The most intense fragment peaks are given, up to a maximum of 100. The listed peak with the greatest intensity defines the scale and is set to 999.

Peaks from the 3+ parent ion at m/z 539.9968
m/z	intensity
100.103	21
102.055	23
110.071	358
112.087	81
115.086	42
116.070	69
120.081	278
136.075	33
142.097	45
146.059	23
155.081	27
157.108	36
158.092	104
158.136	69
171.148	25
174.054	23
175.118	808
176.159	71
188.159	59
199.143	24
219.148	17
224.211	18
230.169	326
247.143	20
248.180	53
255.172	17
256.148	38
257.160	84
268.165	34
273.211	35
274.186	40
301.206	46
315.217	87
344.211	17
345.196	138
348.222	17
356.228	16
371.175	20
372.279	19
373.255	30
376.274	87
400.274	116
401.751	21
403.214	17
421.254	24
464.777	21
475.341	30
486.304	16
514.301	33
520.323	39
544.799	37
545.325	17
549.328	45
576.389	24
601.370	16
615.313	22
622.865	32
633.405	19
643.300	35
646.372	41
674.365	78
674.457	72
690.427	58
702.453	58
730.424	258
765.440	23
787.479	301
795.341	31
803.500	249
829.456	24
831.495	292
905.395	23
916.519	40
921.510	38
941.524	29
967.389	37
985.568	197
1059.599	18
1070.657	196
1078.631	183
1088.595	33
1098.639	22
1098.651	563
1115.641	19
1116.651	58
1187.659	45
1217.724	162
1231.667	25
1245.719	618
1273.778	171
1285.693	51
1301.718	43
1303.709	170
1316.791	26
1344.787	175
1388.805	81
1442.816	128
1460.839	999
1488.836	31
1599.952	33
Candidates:
- [TMT6plex]-DK[TMT6plex]EPGLFVVR 0.99
PTMs: a TMT 6/10/11-plex tag on the N-terminus and a TMT 6/10/11-plex tag on K2; Chemical formula: C69[13C]8H126N16[15N]2O19; Mass error: +1.9 ppm; Matched intensity: 56%; Bonds covered: 9 of 9; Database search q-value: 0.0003; Protein: SH2 domain-containing protein (NEMVEDRAFT_v1g91231, A7RRM1); Residues: 20-29; Species: Nematostella vectensis; Observed mass: 1616.969 Da
Peak labels:
  102.055 E immonium
  112.087 R-NH3 immonium
  120.081 F immonium
  155.081 int. PG
  157.108 y1-H2O
  158.092 y1-NH3
  171.148 int. VV-CO
  175.118 y1
  199.143 int. VV
  219.148 int. FV-CO
  230.169 cleaved tag
  247.143 int. FV
  257.160 y2-NH3
  268.165 int. PGL
  274.186 y2
  345.196 b1
  356.228 y3-NH3
  373.255 y3
  464.777 b4++
  514.301 int. PGLFV
  520.323 y4
  633.405 y5
  674.457 a2
  690.427 y6
  702.453 b2
  787.479 y7
  803.500 a3
  831.495 b3
  916.519 y8
  985.568 b5
  1070.657 a6
  1098.651 b6
  1217.724 a7
  1245.719 b7
  1273.778 y9
  1316.791 a8
  1344.787 b8

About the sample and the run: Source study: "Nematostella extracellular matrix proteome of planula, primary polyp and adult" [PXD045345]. Material from Nematostella vectensis was analysed. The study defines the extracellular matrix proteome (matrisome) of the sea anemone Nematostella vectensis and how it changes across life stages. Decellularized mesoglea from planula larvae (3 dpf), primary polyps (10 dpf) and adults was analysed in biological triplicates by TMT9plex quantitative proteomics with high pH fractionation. Sample conditions: material: decellularized mesoglea (extracellular matrix). The protease used was trypsin. For these measurements the instrument was Q Exactive.